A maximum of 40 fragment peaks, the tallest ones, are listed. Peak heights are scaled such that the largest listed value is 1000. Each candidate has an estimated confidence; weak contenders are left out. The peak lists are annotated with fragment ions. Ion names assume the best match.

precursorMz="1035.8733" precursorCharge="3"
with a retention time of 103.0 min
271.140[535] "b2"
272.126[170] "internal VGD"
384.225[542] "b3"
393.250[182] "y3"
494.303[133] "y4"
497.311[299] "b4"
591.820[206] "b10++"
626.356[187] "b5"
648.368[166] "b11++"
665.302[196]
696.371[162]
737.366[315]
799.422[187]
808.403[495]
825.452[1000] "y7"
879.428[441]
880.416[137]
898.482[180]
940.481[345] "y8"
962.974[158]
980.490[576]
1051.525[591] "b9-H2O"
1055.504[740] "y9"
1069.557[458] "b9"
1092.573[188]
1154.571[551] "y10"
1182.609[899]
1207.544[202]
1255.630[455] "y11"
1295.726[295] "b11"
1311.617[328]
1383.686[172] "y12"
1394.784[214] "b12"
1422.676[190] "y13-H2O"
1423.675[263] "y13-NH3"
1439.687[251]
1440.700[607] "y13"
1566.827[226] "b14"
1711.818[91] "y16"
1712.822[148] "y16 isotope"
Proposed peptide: (+43.01)-NIILEEGKEILVGDVGQTVDDPYATFVK 0.99
Chemical formula: C139H221N33O47
Theoretical neutral mass: 3104.5918 Da
Precursor error: +2.0 ppm
Matched intensity: 65%
Observed mass: 3104.598 Da
Order taken from the database: N1-I2, E6-E9, G13-D14, P22-A24, F26-K28

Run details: Source organism: Homo sapiens. The sample: material: lung tissue; clinical group: lung adenocarcinoma tumor; method: nanoLC-MS/MS, Q Exactive Plus, data-dependent, label-free. The protease here was trypsin. Fragmented using HCD.